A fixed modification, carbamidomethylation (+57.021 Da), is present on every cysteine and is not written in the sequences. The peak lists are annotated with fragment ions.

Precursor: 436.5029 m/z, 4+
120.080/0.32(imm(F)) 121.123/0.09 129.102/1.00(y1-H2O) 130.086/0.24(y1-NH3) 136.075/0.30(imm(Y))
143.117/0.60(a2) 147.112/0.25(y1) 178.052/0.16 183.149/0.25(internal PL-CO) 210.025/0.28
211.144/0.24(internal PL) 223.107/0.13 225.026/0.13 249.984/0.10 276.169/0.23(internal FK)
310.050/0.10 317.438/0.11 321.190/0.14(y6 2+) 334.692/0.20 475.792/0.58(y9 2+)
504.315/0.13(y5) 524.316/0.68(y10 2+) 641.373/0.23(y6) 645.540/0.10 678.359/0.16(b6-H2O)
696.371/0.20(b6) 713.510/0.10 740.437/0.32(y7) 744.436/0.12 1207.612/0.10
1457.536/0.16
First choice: GLFKSYPPLVHASAKK (90%)
Chemical formula: C83H131N21O20 | Intensity explained: 76% | Neutral mass: 1741.982 Da | Residues whose order the peaks leave open: G1-Y6, P8-L9, A12-K15

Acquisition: The study covers Leishmania tarentolae and Trypanosoma cruzi cruzi. Proteins precipitated in cold ammonium acetate/methanol, digested with trypsin, analysed by nanoLC-MS/MS on a Q Exactive Plus with EASY-nanoLC 1000, label-free. Digested with trypsin.